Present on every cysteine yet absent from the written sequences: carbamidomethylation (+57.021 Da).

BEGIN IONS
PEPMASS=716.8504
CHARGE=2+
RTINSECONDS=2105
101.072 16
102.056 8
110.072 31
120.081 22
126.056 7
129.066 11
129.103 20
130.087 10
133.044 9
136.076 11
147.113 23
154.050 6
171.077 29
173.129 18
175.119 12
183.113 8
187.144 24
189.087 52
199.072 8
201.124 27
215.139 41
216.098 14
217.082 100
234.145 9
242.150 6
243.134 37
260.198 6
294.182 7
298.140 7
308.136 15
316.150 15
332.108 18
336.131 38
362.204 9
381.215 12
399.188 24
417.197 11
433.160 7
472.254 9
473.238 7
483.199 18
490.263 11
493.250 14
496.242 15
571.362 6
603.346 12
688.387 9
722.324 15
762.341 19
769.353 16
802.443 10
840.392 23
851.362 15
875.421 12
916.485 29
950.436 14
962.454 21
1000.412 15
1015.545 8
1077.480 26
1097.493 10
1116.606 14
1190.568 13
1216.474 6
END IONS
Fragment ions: imm. E at 102.056 | y1 at 175.119 | a2 at 215.139 | b2 at 243.134 | y6 at 762.341 | y7 at 875.421 | y8 at 962.454 | y9 at 1077.480 | y10 at 1190.568
Possible identities:
  LEIDSLNEENTR	confident, 99%
Modifications: none; Calculated monoisotopic mass: 1431.6842 Da; Mass error: +1.5 ppm; Share of listed intensity explained: 17%; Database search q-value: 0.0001; Measured neutral mass: 1431.686 Da; Order taken from the database: L1-E2, N7-T11
Probably co-isolated: SEVTVNAQLQQSK (2+, m/z 716.38): y1 at 147.113 | b2 at 217.082 | y2 at 234.145 | b3 at 316.150 | y3 at 362.204 | b4 at 417.197 | y4 at 490.263 | y5 at 603.346 | y7 at 802.443 | y8 at 916.485 | y10 at 1116.606

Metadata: The proteins had been digested by trypsin. How were the ions fragmented? By HCD.